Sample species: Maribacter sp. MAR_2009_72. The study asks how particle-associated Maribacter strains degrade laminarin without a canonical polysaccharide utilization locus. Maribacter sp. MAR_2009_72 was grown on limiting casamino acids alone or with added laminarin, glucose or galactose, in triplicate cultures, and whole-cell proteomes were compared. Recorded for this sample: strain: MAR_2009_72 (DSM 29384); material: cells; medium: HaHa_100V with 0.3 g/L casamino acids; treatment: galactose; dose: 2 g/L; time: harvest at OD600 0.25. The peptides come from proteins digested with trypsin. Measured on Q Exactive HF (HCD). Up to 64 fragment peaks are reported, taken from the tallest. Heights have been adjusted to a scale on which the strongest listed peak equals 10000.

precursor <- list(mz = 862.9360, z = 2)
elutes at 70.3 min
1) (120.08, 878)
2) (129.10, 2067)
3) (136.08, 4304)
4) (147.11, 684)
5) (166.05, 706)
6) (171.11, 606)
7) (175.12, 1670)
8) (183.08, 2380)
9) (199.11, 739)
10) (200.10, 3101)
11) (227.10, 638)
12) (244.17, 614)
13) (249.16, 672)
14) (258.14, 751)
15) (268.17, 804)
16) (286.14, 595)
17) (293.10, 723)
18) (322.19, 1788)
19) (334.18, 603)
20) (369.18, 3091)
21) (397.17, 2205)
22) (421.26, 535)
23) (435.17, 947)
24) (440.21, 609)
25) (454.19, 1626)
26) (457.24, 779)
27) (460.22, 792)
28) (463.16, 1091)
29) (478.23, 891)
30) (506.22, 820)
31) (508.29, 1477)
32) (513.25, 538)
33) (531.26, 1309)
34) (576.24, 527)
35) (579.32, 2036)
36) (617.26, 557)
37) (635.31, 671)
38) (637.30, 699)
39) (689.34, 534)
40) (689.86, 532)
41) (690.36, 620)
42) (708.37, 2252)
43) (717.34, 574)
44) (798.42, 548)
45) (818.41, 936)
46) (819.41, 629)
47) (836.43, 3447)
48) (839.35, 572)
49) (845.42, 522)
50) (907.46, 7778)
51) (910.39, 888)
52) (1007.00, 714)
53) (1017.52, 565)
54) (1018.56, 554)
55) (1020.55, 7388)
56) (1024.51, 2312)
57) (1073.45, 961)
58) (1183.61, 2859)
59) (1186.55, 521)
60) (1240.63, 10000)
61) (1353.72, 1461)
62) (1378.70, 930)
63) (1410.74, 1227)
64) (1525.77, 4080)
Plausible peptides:
1. AQN[Deamidated]GIGYLAQEASVFR: almost certain
Molecular formula: C76H117N21O25; Calculated monoisotopic mass: 1723.8529 Da; Mass error: +2.6 ppm; Intensity explained: 62%; Cleavages seen: 13 of 15; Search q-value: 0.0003; Observed mass: 1723.857 Da
Peaks accounted for: y1 at 175.12, y2 at 322.19, y3 at 421.26, y5 at 579.32, y6 at 708.37, y7 at 836.43, y8 at 907.46, y9 at 1020.55, y10 at 1183.61, y11 at 1240.63, y12 at 1353.72, y13 at 1410.74, y14 at 1525.77, b2 at 200.10, y6-H2O at 690.36, y7-NH3 at 819.41, b2-NH3 at 183.08, internal-GI at 171.11, internal-ASV at 258.14, internal-N[Deamidated]GI at 286.14, internal-IGY at 334.18, immonium F at 120.08, immonium Y at 136.08